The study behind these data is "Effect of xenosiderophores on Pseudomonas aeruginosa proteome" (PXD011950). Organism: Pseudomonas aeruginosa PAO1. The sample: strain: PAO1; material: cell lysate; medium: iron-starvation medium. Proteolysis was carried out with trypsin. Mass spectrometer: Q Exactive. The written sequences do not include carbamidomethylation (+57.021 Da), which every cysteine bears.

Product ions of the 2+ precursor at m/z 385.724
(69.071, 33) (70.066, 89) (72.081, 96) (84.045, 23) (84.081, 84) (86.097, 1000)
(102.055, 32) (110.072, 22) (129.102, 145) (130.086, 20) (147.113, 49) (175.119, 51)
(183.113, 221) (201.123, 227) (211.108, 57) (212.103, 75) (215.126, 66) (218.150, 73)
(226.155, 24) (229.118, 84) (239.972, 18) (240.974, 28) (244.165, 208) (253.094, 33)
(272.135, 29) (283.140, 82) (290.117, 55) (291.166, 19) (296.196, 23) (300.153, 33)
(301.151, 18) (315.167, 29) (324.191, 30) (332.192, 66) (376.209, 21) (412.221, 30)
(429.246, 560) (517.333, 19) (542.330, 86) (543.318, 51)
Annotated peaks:
m/z 147.11: y(1)+ +K
m/z 218.15: y(2)+ +A
m/z 332.19: y(3)+ +N
m/z 429.25: y(4)+ +P
m/z 215.13: y(4)++
m/z 542.33: y(5)+ +I
m/z 229.12: b(2)+ +EV
m/z 129.10: y(1)-H2O+
m/z 130.09: y(1)-NH3+
m/z 315.17: y(3)-NH3+
m/z 412.22: y(4)-NH3+
m/z 211.11: b(2)-H2O+
m/z 324.19: b(3)-H2O+
m/z 102.06: a(1)+
m/z 201.12: a(2)+
m/z 212.10: internal-PN
m/z 283.14: internal-PNA
m/z 70.07: P immonium
m/z 72.08: V immonium
m/z 84.05: E-H2O immonium
m/z 84.08: K-NH3 immonium
m/z 86.10: L/I immonium
Putative peptide: EVIPNAK
Probability: 0.98
Modified residues: none | Order not shown by the fragments: E1-V2